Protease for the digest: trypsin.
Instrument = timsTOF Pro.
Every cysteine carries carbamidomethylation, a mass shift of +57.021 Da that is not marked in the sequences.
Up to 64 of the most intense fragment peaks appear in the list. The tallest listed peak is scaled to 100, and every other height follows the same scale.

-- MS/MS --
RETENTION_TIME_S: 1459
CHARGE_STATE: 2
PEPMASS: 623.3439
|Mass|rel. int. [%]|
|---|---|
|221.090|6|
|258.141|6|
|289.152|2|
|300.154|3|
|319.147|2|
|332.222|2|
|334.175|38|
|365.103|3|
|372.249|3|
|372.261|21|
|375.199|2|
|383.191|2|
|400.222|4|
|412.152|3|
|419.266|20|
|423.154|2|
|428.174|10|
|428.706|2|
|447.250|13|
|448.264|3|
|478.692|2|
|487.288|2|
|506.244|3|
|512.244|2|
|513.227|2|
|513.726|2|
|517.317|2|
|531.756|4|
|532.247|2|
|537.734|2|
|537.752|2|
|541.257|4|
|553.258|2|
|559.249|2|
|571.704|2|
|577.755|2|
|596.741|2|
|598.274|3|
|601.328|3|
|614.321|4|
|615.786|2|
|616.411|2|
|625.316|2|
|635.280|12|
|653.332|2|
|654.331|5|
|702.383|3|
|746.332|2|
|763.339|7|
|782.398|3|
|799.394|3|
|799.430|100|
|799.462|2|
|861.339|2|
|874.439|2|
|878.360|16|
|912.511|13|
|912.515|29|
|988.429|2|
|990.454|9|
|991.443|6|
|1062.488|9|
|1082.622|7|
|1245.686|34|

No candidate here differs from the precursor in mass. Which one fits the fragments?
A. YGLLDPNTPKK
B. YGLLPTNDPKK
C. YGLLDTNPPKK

Answer: B
Matching the b and y ions to the spectrum gives 8 for A, 11 for B and 8 for C.

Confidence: 99%
Fragment ions:
- y_3, 372.261
- y_4, 487.288
- y_5, 601.328
- y_6, 702.383
- y_7, 799.430
- y_7++, 400.222
- y_8, 912.515
- y_10, 1082.622
- b_2, 221.090
- b_3, 334.175
- b_8, 874.439
- y_7-NH3, 782.398
- prec, 1245.686